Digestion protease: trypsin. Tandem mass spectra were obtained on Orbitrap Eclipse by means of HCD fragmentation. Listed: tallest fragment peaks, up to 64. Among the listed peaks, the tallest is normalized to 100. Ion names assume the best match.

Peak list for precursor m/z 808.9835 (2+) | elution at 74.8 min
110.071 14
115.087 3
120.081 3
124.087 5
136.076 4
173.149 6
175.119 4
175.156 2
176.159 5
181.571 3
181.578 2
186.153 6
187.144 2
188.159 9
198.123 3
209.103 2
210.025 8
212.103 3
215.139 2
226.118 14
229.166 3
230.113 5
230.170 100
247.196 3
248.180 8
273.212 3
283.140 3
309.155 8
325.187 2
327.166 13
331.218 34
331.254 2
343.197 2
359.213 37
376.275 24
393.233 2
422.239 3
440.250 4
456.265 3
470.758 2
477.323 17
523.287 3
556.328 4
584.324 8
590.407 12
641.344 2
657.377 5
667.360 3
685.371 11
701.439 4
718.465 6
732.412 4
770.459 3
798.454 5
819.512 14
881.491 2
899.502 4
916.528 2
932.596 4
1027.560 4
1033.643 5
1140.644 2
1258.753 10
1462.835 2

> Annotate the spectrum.
376.275 -> y1, 477.323 -> y2, 590.407 -> y3, 718.465 -> y4, 819.512 -> y5, 932.596 -> y6, 1033.643 -> y7, 1258.753 -> y9, 359.213 -> b1, 456.265 -> b2, 584.324 -> b3, 685.371 -> b4, 798.454 -> b5, 899.502 -> b6, 1027.560 -> b7, 1140.644 -> b8, 701.439 -> y4-NH3, 667.360 -> b4-H2O, 881.491 -> b6-H2O, 331.218 -> a1, 556.328 -> a3, 657.377 -> a4, 770.459 -> a5, 187.144 -> internal TI-CO, 198.123 -> internal PQ-CO, 212.103 -> internal QT-H2O, 215.139 -> internal TI, 226.118 -> internal PQ, 230.113 -> internal QT, 309.155 -> internal PQT-H2O, 325.187 -> internal QTI-H2O, 327.166 -> internal PQT, 343.197 -> internal QTI, 440.250 -> internal PQTI, 230.170 -> whole tag

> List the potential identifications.
(tmt)-EPQTITQLTK(tmt)
Conf.: very strong

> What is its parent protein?
Protein FAM13C (Fam13c, Q9DBR2), residues 302 to 311; the same sequence is also encoded elsewhere (other genes: 3).

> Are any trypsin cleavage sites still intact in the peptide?
Missed sites: 0.

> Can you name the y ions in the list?
y1, y2, y3, y4, y5, y6, y7 and y9.

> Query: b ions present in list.
b1, b2, b3, b4, b5, b6, b7 and b8.